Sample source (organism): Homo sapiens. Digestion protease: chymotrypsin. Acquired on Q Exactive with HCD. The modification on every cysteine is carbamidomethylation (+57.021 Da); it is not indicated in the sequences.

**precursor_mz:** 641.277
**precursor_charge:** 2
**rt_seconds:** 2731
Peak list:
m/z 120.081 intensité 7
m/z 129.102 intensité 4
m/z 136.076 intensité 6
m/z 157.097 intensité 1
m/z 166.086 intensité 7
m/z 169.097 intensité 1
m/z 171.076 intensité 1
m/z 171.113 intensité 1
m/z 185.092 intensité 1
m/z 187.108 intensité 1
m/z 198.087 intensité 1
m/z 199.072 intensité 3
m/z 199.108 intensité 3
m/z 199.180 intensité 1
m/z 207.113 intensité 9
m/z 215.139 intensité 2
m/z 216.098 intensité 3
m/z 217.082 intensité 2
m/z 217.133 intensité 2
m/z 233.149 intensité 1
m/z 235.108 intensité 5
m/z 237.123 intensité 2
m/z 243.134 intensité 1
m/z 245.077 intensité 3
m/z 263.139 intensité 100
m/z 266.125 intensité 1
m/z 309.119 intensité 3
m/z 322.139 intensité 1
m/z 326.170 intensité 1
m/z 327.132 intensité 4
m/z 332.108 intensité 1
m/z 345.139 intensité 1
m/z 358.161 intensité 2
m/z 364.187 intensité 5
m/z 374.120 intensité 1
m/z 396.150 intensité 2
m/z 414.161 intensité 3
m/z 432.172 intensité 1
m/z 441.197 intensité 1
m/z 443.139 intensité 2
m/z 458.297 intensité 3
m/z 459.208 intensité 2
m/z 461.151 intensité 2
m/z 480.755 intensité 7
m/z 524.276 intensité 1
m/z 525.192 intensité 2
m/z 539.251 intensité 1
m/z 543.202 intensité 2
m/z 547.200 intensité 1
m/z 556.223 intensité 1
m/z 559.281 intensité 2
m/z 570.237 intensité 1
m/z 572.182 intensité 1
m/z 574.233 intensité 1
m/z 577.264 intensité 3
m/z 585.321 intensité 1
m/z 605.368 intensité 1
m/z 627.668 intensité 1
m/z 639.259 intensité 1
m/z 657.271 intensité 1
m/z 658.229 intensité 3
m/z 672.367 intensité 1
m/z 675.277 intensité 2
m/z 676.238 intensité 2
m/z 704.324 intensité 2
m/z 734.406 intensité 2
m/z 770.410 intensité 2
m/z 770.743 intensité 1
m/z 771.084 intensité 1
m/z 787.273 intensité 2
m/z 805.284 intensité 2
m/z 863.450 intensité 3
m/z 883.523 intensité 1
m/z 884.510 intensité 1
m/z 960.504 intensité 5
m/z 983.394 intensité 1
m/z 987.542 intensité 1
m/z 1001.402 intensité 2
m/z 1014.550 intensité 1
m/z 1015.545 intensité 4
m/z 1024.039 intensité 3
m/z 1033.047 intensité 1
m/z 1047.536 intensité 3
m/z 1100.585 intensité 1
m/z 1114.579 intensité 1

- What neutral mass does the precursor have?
  1280.539 Da, where the mass equals 2 times (m/z − 1.00728).

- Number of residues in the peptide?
  Its length is 11 residues.

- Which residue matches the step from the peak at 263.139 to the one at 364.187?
  It works out to 101.048, which fits threonine (T) (residue mass 101.048).

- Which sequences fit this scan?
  {"ESQSEDELTPF": "almost certain, 99%"}

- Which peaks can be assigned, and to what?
  immonium F = 120.081, y1 = 166.086, internal TP-CO = 171.113, internal SQ-H2O = 198.087, b2-H2O = 199.072, internal TP = 199.108, internal LT = 215.139, internal SQ = 216.098, b2 = 217.082, internal EL = 243.134, internal ED = 245.077, y2 = 263.139, b3-H2O = 327.132, internal SED = 332.108, b3 = 345.139, internal DEL = 358.161, y3 = 364.187, internal EDE = 374.120, b4-H2O = 414.161, b4 = 432.172, internal DELT = 459.208, internal SEDE = 461.151, b5-H2O = 543.202, b6-H2O = 658.229, b6 = 676.238, b7-H2O = 787.273, b7 = 805.284, b9-H2O = 1001.402

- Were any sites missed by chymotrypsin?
  Cleavage did not occur after L8; the total is 1.

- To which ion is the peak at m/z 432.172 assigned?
  The annotation at m/z 432.172 is b4, which stands for the first 4 residues (ESQS), charge 1+.

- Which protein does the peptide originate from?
  X-ray repair cross-complementing protein 6 (XRCC6, P12956), residues 50 to 60.

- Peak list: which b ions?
  b2, b3, b4, b6 and b7.